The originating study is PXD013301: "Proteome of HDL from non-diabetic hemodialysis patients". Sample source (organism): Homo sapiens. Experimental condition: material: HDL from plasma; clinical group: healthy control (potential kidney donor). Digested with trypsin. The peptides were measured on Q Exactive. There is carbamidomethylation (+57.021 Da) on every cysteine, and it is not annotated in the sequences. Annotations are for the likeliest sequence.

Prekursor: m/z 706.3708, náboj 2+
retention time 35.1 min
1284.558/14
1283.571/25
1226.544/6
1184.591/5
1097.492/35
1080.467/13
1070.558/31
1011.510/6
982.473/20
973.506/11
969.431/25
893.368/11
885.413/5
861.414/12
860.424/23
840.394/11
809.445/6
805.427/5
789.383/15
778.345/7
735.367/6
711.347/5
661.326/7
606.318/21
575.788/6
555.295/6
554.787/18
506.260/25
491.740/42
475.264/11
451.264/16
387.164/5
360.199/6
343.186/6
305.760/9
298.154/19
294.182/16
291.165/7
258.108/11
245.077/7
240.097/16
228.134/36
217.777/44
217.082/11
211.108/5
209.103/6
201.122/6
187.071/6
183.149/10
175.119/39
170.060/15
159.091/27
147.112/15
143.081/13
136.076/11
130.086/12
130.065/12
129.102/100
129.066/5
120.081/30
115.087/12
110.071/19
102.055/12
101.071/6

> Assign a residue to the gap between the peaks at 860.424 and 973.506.
The separation is 113.082, consistent with leucine or isoleucine (L/I) at residue mass 113.084.

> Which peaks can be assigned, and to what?
101.071,imm Q
129.102,y1-H2O
130.086,y1-NH3
147.112,y1
159.091,imm W
201.122,y2-NH3
211.108,b2-NH3
228.134,b2
475.264,y4
606.318,b6-NH3
661.326,y6
789.383,y7
805.427,b8-NH3
860.424,y8
973.506,y9
1070.558,y10
1184.591,y11

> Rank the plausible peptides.
INNPLAQADWAAK [confident]

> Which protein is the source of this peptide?
Myosin-9 (MYH9, P35579), residues 17 to 29.

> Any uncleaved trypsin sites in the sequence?
There are none.

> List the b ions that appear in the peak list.
b2.

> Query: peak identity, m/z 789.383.
The signal at m/z 789.383 is annotated y7: the last 7 residues (QADWAAK), charge 1+.